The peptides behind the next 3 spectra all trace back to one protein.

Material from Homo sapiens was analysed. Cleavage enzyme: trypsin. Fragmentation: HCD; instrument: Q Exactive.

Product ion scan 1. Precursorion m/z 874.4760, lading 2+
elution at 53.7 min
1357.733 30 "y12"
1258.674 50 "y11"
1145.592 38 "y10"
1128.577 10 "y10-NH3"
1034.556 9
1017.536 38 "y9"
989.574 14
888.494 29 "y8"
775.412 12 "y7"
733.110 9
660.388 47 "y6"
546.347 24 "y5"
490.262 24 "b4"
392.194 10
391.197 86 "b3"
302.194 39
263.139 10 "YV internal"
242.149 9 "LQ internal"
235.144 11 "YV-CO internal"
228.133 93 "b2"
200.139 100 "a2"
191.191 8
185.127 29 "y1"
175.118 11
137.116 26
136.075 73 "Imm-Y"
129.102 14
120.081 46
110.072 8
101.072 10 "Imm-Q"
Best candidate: NIYVLQELDNPGAK(+8)R(+10)
Probability correct: 0.99

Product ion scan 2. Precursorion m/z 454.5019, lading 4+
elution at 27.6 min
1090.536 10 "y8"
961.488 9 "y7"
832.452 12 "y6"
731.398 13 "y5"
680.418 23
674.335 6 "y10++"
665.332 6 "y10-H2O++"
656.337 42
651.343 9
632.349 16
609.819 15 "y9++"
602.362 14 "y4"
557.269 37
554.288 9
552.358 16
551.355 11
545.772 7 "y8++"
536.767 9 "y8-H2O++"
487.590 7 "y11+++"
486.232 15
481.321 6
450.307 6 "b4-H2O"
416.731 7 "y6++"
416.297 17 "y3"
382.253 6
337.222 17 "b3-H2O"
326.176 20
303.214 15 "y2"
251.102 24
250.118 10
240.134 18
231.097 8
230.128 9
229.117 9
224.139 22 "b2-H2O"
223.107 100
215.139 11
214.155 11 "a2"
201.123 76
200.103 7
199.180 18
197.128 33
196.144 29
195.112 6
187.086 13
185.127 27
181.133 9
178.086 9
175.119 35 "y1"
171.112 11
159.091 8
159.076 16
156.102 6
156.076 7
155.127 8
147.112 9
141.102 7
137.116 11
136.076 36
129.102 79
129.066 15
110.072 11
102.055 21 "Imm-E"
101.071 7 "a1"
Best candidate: QIILEKEETEE(cam)LKR
Probability correct: 0.90

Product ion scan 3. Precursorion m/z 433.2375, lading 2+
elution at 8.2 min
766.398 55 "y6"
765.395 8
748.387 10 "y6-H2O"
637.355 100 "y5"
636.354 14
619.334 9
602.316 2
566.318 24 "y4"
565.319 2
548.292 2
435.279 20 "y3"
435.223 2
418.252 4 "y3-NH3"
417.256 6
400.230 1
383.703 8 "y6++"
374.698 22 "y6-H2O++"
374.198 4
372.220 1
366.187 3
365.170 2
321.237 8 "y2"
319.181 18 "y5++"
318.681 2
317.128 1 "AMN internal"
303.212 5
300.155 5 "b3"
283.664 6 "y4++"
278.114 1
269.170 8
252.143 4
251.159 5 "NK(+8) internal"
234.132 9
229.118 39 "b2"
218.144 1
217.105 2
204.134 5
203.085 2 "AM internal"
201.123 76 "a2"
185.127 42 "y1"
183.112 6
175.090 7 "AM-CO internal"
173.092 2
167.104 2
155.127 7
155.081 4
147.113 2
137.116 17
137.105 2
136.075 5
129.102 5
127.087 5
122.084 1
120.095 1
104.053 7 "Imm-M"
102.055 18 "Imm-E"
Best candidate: VEAMNK(+8)R(+10)
Probability correct: 0.99

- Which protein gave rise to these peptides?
  X-ray repair cross-complementing protein 6 (XRCC6, P12956).

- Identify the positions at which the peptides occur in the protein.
  NIYVLQELDNPGAKR (101-115), QIILEKEETEELKR (326-339), VEAMNKR (511-517).

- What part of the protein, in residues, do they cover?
  The peptides include 36 of the 609 residues of the protein (6%).